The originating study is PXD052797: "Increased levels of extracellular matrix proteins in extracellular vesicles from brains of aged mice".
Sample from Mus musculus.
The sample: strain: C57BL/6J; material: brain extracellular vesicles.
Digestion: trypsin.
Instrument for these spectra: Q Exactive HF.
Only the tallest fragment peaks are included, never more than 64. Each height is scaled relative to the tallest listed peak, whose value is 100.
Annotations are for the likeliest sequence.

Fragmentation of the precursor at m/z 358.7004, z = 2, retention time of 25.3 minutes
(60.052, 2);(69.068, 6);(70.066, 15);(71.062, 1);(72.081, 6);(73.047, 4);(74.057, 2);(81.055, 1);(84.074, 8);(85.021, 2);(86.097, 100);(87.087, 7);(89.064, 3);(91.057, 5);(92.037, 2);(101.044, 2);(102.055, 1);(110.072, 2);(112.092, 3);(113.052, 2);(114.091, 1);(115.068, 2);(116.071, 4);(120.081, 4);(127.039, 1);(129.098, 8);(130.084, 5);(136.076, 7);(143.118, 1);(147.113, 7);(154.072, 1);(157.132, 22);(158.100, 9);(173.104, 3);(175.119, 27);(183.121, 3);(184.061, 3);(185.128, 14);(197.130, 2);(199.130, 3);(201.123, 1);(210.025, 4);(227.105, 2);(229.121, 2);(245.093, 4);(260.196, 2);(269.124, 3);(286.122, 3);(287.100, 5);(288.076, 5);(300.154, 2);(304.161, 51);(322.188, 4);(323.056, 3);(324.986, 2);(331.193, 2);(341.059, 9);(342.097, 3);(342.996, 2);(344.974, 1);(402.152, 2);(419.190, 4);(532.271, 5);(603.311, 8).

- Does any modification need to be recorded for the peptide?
  No.

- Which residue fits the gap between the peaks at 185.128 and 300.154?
  The residue mass of aspartate (D) is 115.027, which matches the gap of 115.026.

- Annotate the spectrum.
  147.113 [y1 +K], 532.271 [y5], 603.311 [y6 +A], 185.128 [b2 +LA], 300.154 [b3 +D], 130.084 [y1-NH3], 157.132 [a2], 287.100 [int. DNG], 72.081 [immonium V], 86.097 [immonium L/I]

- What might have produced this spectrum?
  1) LADNGVK, probability 90%

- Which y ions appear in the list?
  y1, y5 and y6.

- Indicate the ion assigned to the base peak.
  At m/z 86.097: immonium L/I, corresponding to the immonium ion of leucine or isoleucine.